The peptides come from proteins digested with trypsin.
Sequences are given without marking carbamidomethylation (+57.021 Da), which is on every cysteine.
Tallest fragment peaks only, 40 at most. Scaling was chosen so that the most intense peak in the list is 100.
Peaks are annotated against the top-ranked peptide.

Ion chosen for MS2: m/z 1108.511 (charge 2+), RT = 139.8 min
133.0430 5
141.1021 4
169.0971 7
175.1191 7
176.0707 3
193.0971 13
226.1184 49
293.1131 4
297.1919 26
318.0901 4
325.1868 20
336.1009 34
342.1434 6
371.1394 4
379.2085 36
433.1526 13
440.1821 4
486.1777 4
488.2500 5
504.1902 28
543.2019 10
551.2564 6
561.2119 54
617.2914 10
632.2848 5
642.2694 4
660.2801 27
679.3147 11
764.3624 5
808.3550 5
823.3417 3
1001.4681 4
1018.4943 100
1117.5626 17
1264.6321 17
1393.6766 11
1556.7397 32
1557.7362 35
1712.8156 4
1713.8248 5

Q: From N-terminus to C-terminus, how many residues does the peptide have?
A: It has 19 residues.

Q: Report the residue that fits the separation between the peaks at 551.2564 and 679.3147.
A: The observed gap, 128.0583, agrees with the residue mass of glutamine (Q), 128.0586.

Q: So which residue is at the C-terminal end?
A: R = arginine.

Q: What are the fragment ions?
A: 175.1191 (y1 +R); 379.2085 (y3 +GF); 551.2564 (y5 +GD); 679.3147 (y6 +Q); 808.3550 (y7 +E); 1018.4943 (y9 +PL); 1117.5626 (y10 +V); 1264.6321 (y11 +F); 1393.6766 (y12 +E); 1556.7397 (y13 +Y); 1712.8156 (y15 +GV); 176.0707 (b1 +(+27.99)-F); 336.1009 (b2 +C); 433.1526 (b3 +P); 504.1902 (b4 +A); 561.2119 (b5 +G); 660.2801 (b6 +V); 823.3417 (b7 +Y); 1001.4681 (y9-17); 318.0901 (b2-18); 486.1777 (b4-18); 543.2019 (b5-18); 642.2694 (b6-18); 632.2848 (a6); 141.1021 (int. PA-28); 169.0971 (int. PA); 226.1184 (int. PAG); 293.1131 (int. YE); 325.1868 (int. PAGV); 440.1821 (int. YEF); 488.2500 (int. PAGVY); 617.2914 (int. PAGVYE); 133.0430 (C(cam) immonium); 1557.7362 (y13 iso1); 1713.8248 (y15 iso1)

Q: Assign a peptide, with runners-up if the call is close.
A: (+27.99)-FCPAGVYEFVPLEQGDGFR
Estimated confidence: 90%

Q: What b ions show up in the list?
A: b1, b2, b3, b4, b5, b6 and b7.

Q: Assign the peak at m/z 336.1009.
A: Assignment for m/z 336.1009: b2, i.e. the first 2 residues (FC), charge 1+.